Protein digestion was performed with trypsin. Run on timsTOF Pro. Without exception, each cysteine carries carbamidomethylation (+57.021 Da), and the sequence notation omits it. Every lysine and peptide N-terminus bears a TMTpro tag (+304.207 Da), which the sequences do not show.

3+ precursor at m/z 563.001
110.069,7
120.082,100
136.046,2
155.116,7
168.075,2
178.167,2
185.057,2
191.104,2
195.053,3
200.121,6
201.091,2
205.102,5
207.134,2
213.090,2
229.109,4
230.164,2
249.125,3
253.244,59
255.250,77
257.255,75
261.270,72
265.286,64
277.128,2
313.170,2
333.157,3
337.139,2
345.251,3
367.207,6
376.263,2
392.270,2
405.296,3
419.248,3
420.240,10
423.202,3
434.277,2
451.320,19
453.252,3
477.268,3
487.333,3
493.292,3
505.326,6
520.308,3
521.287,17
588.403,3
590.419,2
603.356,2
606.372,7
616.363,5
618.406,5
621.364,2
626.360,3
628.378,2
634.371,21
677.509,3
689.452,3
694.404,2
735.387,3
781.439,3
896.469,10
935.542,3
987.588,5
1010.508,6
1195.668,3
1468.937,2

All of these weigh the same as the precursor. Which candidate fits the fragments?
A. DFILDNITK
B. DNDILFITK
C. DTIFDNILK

C, DTIFDNILK.

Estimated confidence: confident, 99%
Marked peaks: y1 = 451.320; b1 = 420.240; b2 = 521.287; b3 = 634.371; b4 = 781.439; b5 = 896.469; b6 = 1010.508; b3-H2O = 616.363; a2 = 493.292; a3 = 606.372; immonium F = 120.082